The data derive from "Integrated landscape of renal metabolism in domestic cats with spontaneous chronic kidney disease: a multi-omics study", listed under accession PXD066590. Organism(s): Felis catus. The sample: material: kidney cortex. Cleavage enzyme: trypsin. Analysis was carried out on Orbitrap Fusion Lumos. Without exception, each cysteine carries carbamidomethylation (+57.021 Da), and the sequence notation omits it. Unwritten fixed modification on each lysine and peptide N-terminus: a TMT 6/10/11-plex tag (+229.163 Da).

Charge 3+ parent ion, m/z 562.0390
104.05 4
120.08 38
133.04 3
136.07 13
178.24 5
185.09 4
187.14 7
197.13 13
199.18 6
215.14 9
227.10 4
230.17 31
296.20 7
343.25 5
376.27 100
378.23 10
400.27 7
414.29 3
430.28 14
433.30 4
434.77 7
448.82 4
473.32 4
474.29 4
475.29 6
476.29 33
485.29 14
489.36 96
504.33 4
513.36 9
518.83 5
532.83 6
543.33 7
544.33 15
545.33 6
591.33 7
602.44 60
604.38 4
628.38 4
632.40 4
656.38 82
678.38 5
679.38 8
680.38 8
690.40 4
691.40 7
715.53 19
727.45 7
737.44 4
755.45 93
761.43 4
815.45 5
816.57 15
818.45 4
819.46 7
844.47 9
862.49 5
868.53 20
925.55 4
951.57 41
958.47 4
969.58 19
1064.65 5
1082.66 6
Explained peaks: 376.27 (y1); 489.36 (y2); 602.44 (y3); 715.53 (y4); 816.57 (y5); 343.25 (b1); 430.28 (b2); 656.38 (b4); 755.45 (b5); 868.53 (b6); 969.58 (b7); 1082.66 (b8); 400.27 (y5-NH3++); 737.44 (b5-H2O); 951.57 (b7-H2O); 1064.65 (b8-H2O); 628.38 (a4); 727.45 (a5); 185.09 (SP internal); 187.14 (LT-CO internal); 197.13 (LT-H2O internal); 215.14 (LT internal); 227.10 (PE internal); 230.17 (cleaved tag)
Likeliest peptide: LSPEVLTLLIK (very strong)
Molecular formula: C74[13C]8H144N14[15N]2O20
Monoisotopic mass: 1683.0952 Da
Intensity explained: 68%
Backbone bonds with an ion: 9 of 10
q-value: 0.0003
Protein's organism: Felis catus